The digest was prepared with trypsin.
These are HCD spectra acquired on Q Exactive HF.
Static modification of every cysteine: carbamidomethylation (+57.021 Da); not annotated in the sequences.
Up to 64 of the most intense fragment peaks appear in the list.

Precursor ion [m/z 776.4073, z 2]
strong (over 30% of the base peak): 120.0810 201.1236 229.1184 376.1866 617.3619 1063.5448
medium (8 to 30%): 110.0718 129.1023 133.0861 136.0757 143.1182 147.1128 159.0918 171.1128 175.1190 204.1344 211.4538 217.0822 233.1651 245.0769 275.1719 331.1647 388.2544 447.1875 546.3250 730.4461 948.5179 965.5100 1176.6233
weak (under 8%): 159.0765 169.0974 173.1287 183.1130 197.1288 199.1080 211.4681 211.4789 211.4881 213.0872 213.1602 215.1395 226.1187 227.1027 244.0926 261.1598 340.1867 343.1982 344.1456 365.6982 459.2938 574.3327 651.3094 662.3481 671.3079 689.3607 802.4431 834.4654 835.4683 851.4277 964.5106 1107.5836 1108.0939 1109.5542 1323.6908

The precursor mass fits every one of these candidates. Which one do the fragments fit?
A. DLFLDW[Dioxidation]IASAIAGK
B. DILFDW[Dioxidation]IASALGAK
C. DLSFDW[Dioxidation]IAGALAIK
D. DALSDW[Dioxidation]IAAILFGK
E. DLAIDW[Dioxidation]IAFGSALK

Which one? A, DLFLDW[Dioxidation]IASAIAGK. Matched fragment ions of the b and y series: 15 for A, 12 for B, 4 for C, 2 for D and 4 for E.

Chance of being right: 0.90
Identified fragments: 120.0810: imm. F | 229.1184: b2 | 201.1236: a2 | 1063.5448: y10 | 617.3619: y7 | 376.1866: b3 | 1176.6233: y11 | 275.1719: y3 | 233.1651: LF-CO internal | 204.1344: y2 | 546.3250: y6 | 159.0918: imm. W | 129.1023: y1-H2O | 447.1875: LDW[Dioxidation] internal | 147.1128: y1 | 388.2544: y4 | 730.4461: y8 | 948.5179: y9 | 261.1598: LF internal | 1323.6908: y12 | 459.2938: y5 | 343.1982: IASA internal | 159.0765: AS internal | 662.3481: y12++